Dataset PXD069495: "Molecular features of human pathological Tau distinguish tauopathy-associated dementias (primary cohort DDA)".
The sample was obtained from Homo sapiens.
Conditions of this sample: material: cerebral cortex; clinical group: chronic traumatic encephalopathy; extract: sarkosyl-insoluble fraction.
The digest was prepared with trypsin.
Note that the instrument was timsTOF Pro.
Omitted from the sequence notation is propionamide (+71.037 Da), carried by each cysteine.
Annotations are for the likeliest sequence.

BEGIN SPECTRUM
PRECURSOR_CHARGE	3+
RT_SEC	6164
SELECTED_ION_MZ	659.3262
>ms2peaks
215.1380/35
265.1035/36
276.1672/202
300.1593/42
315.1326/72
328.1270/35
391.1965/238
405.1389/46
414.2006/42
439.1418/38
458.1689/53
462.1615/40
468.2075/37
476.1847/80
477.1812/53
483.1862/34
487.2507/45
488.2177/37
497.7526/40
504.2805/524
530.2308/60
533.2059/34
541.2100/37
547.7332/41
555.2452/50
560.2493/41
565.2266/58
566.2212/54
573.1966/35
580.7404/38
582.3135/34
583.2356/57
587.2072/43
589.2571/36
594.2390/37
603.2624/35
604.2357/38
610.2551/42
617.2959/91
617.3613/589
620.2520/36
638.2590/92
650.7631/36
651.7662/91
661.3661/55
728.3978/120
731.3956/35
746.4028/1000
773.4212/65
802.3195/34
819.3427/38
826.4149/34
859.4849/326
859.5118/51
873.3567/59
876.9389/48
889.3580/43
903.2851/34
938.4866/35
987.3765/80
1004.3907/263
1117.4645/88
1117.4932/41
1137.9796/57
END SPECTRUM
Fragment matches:
- 276.1672: y2
- 391.1965: y3
- 405.1389: internal W[Dioxidation]AD
- 414.2006: internal GLNE
- 487.2507: y4-NH3
- 504.2805: y4
- 583.2356: b6-NH3
- 617.3613: y5
- 728.3978: y6-H2O
- 746.4028: y6
- 859.4849: y7
- 889.3580: b8
- 987.3765: b9-NH3
- 1004.3907: b9
- 1117.4932: b10
Peptide call: DGLNEAW[Dioxidation]ADLLELIDTR
Reliability: 0.85
Not ruled out: none found
Modifications: dioxidation on W7
Error: +1.7 ppm
Explained intensity: 61%
Backbone bonds with an ion: 8 of 16
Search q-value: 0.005
From protein: Spectrin beta chain, non-erythrocytic 1 (SPTBN1, Q01082)
Location: 1781-1797
Species: Homo sapiens
Stretches of unproven order: D1-A8, T16-R17